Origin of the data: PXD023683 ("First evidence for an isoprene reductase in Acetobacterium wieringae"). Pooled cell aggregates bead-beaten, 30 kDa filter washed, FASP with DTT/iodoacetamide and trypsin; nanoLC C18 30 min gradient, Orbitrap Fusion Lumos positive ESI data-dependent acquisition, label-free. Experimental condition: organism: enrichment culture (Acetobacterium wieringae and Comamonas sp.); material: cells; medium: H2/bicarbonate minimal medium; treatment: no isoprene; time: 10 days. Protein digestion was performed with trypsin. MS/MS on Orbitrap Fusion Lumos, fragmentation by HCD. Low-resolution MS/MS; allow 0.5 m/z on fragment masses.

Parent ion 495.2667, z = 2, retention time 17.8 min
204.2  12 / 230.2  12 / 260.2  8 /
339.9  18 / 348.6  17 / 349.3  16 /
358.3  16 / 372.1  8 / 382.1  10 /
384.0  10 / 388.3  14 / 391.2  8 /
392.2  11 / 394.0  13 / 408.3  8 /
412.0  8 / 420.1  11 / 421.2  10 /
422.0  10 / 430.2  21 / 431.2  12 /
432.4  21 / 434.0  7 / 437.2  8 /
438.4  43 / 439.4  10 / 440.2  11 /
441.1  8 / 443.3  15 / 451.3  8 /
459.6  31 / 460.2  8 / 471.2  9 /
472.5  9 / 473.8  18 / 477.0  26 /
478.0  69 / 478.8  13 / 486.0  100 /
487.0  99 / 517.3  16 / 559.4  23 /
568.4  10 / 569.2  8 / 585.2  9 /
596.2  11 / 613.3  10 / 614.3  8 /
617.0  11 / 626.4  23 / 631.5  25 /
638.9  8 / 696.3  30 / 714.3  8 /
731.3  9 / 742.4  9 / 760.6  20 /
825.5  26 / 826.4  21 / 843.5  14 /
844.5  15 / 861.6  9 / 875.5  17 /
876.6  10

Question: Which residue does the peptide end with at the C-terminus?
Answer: K (lysine).

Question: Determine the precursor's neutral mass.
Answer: It is 988.519 Da, since (m/z − 1.00728) × 2 gives that value.

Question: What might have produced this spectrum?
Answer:
* NDEDKKIK (confidence 0.99)

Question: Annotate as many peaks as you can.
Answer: b2 = 230.2, y2 = 260.2, y3 = 388.3, y7 2+ = 438.4, precursor-H2O 2+ = 486.0, b5-NH3 = 585.2, y5 = 631.5, y6 = 760.6, b7-H2O = 825.5, b7 = 843.5, y7 = 875.5, y7 13C = 876.6

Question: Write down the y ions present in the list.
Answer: y2, y3, y5, y6 and y7.

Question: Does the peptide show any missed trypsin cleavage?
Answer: Cleavage did not occur after K5 and K6; the total is 2.